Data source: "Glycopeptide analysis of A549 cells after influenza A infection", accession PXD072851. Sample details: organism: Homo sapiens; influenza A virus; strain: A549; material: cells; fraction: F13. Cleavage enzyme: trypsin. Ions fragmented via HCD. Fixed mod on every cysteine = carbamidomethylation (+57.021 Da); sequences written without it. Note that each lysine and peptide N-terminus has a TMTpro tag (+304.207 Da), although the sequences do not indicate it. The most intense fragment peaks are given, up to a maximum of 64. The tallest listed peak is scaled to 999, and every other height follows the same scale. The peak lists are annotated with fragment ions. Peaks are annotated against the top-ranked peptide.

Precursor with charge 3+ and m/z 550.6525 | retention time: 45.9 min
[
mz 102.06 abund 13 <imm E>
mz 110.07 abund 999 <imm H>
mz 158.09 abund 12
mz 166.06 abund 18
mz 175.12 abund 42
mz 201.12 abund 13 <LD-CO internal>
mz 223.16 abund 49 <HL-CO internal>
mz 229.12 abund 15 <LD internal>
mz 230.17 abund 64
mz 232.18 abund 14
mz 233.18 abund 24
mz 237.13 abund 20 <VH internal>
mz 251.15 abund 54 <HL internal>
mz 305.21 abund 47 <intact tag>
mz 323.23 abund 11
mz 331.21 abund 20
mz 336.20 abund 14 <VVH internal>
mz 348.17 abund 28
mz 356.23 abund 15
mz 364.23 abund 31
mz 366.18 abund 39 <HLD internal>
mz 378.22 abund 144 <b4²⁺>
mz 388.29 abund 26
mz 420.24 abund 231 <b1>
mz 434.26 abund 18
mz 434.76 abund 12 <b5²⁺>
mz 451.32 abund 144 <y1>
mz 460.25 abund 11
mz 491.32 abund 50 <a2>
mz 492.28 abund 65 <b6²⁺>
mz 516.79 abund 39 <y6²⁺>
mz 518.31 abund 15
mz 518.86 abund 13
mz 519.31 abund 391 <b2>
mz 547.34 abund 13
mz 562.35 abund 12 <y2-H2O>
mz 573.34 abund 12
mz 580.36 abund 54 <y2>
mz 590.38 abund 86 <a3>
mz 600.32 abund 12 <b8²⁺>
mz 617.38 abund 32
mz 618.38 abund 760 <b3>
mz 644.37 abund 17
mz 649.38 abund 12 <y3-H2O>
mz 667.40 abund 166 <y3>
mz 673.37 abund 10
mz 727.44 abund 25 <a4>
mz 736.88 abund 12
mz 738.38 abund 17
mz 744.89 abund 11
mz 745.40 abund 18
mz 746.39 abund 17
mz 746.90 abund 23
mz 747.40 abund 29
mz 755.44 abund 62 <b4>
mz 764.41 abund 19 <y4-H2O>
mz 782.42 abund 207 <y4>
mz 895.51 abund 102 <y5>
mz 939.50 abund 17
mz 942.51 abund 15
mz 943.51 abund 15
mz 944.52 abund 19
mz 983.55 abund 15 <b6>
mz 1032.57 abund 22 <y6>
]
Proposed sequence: DVVHLDSEK [very strong]
Mods: only the fixed ones; Formula: C60[13C]14H122N14[15N]4O23; Error: +4.6 ppm; From protein: Protein disulfide-isomerase A5 (PDIA5, Q14554); Protein's organism: Homo sapiens; Observed mass: 1648.936 Da; Stretches of unproven order: none